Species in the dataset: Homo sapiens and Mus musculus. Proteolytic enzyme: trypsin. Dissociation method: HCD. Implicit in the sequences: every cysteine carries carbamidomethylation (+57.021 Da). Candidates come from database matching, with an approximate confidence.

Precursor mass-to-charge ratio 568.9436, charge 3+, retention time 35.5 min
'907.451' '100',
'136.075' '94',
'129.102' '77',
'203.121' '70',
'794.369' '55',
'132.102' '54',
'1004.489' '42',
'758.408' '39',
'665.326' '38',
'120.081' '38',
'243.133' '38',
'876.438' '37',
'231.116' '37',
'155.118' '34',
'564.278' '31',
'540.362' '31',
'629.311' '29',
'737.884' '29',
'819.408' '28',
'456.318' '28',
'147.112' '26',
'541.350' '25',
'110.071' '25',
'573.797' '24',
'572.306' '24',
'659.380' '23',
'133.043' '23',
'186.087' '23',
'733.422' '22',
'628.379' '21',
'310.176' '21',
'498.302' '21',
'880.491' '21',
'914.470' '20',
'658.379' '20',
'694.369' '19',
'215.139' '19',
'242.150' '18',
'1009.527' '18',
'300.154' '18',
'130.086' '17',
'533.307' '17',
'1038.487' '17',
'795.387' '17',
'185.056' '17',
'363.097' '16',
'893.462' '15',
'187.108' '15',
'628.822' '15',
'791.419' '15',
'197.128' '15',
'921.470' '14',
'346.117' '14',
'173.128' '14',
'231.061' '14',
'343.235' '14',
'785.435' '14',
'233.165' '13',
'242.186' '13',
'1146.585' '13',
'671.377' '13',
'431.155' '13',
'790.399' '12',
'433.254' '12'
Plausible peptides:
- DN[Deamidated]SIQHEFSLTREK, probability 99%
PTMs: deamidation on N2; Elemental formula: C72H113N21O27; Precursor mass error: -1.5 ppm; Backbone bonds with an ion: 8 of 13; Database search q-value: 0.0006; Protein: Thy-1 membrane glycoprotein (Thy1, P01831); Species: Mus musculus; Residues the ladder does not order: D1-N2, I4-Q5, S9-L10, T11-E13
Labelled peaks: H immonium at 110.07, F immonium at 120.08, y1-H2O at 129.10, y1-NH3 at 130.09, y1 at 147.11, b2 at 231.06, y4 at 533.31, y9++ at 573.80, y5-H2O at 628.38, y10-H2O++ at 628.82, y10-NH3++ at 629.31, y11++ at 694.37, y6 at 733.42, y12++ at 737.88, y7 at 880.49, y8 at 1009.53, y9 at 1146.59